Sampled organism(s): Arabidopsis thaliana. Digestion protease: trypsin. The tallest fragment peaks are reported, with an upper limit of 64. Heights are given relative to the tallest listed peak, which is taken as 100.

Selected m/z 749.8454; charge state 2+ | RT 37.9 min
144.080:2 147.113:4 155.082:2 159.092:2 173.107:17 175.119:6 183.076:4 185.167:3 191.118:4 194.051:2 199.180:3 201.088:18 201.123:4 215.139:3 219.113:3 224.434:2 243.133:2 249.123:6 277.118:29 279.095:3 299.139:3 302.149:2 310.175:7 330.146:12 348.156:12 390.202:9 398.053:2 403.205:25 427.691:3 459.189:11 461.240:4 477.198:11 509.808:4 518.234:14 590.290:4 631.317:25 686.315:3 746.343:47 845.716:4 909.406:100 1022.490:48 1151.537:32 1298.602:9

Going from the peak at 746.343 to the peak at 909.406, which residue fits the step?
The interval measures 163.063 and matches tyrosine (Y), residue mass 163.063.

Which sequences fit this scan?
EAFELYDLDGNGR (almost certain, 99%)

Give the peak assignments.
y8 909.406
y9 1022.490
y7 746.343
y10 1151.537
internal FE 277.118
y6 631.317
y4 403.205
b2 201.088
y5 518.234
b3 348.156
b3-H2O 330.146
b4 477.198
b4-H2O 459.189
y11 1298.602
internal FEL 390.202
y1 175.119
internal FE-CO 249.123
internal AFEL 461.240
b2-H2O 183.076
internal AF-CO 191.118
internal AF 219.113
internal EL-CO 215.139
internal EL 243.133

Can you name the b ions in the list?
b2, b3 and b4.

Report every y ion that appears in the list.
y1, y4, y5, y6, y7, y8, y9, y10 and y11.

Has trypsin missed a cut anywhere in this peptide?
None.

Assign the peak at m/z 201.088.
m/z 201.088, ion b2, the first 2 residues (EA), charge 1+.